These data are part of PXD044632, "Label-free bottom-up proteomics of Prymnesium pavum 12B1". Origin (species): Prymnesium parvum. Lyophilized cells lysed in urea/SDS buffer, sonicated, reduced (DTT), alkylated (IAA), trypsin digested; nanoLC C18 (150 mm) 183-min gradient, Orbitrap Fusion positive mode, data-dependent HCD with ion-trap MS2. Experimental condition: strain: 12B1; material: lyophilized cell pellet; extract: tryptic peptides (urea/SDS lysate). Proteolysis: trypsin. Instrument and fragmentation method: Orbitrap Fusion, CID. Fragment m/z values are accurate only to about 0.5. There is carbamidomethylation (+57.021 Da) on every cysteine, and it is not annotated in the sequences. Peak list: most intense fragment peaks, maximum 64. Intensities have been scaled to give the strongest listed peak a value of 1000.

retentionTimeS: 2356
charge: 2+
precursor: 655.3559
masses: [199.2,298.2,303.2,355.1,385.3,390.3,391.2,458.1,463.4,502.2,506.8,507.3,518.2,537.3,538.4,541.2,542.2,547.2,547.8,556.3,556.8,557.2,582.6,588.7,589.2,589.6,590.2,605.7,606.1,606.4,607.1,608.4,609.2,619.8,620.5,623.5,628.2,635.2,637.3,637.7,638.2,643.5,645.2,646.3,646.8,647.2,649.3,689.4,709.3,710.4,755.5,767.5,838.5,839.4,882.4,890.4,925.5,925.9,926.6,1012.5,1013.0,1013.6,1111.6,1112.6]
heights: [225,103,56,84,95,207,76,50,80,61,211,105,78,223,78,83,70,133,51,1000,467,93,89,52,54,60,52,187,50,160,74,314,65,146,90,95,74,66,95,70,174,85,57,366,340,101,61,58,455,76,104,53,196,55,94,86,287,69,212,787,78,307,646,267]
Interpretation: VVVSSETAFSKR
Reliability: secure, 99%
Calculated monoisotopic mass: 1308.7038 Da | Explained intensity: 60% | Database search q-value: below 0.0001 | Protein: Large ribosomal subunit protein eL22 (AB1Y20_017734, A0AB34JNE2) | Protein positions: 67-78 | Measured neutral mass: 1308.697 Da | Stretches of unproven order: K11-R12
Fragment matches: 199.2 (b2); 298.2 (b3); 303.2 (y2); 355.1 (y6^2+); 385.3 (b4); 390.3 (y3); 391.2 (y3 iso1); 463.4 (y8^2+); 506.8 (y9^2+); 537.3 (y4); 538.4 (y4 iso1); 556.3 (y10^2+); 605.7 (y11^2+); 608.4 (y5); 609.2 (y5 iso1); 646.3 (precursor-18^2+); 709.3 (y6); 710.4 (y6 iso1); 755.5 (b8-18); 838.5 (y7); 839.4 (y7 iso1); 925.5 (y8); 1012.5 (y9); 1111.6 (y10); 1112.6 (y10 iso1)